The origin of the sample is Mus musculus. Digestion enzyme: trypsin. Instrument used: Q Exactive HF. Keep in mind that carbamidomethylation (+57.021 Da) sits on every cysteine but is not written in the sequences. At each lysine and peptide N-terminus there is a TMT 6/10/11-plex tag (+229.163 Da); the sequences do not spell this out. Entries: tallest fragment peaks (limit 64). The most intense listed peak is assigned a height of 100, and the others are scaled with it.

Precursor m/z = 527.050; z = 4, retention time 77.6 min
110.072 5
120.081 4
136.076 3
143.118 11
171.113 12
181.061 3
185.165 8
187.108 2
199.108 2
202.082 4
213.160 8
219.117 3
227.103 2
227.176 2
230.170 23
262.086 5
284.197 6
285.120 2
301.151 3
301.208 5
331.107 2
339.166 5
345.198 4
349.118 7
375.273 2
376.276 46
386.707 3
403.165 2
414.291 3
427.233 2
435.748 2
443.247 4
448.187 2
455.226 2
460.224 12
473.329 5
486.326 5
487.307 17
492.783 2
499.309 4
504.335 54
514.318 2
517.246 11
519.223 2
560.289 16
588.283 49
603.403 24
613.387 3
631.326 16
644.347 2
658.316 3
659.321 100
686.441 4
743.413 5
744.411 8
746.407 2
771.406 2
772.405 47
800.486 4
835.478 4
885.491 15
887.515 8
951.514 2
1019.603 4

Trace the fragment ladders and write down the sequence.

The precursor is at m/z 527.050, its charge is 4+, and its neutral mass is 2104.171 Da.

y ions read from the C-terminal end; the starting point is water plus a proton (19.018):
y1 376.276: +357.258 = K(+229.16)
y2 504.335: +128.059 = Q
y3 603.403: +99.068 = V
y ion 951.514: +348.111 = residues left unassigned
From: last y ion; to: whole peptide (MH+); difference: 1153.66 = residues left unassigned

b-ion ladder, read starting at the N-terminus, from a single proton (1.007):
b1 345.198: +344.191 = D with the terminal +229.16
b2 460.224: +115.026 = D
b3 517.246: +57.022 = G
b4 588.283: +71.037 = A
b5 659.321: +71.038 = A
b6 772.405: +113.084 = L/I
b7 885.491: +113.086 = L/I

Given the precursor mass, the b ion at 885.491 and the y ion at 951.514 break bonds that are 269.18 apart: perhaps L/I + R (order unknown)

These singly charged ions give only part of the sequence: DDGAALL[gap 269.18][gap 348.111]VQK. L = Leu or Ile.

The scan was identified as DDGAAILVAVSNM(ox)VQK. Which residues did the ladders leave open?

The gap of 269.18 is VAV, calculated 269.174.
The gap of 348.111 is SNM(ox), calculated 348.110.
The peptide's calculated mass is 2104.160 Da.

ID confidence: 99%
Fragment annotation:
* 143.118 = VA-CO internal
* 171.113 = VA internal
* 185.165 = LV-CO internal
* 187.108 = VS internal
* 202.082 = SN internal
* 213.160 = LV internal
* 227.176 = IL internal
* 230.170 = tag ion
* 262.086 = NM(ox) internal
* 284.197 = LVA internal
* 301.151 = VSN internal
* 331.107 = SNM(ox)-H2O internal
* 345.198 = b1
* 349.118 = SNM(ox) internal
* 376.276 = y1
* 448.187 = VSNM(ox) internal
* 460.224 = b2
* 486.326 = y2-H2O
* 487.307 = y2-NH3
* 504.335 = y2
* 517.246 = b3
* 560.289 = a4
* 588.283 = b4
* 603.403 = y3
* 631.326 = a5
* 659.321 = b5
* 686.441 = y4-CH4SO
* 744.411 = a6
* 772.405 = b6
* 800.486 = y5-CH4SO
* 885.491 = b7
* 887.515 = y6-CH4SO
* 951.514 = y6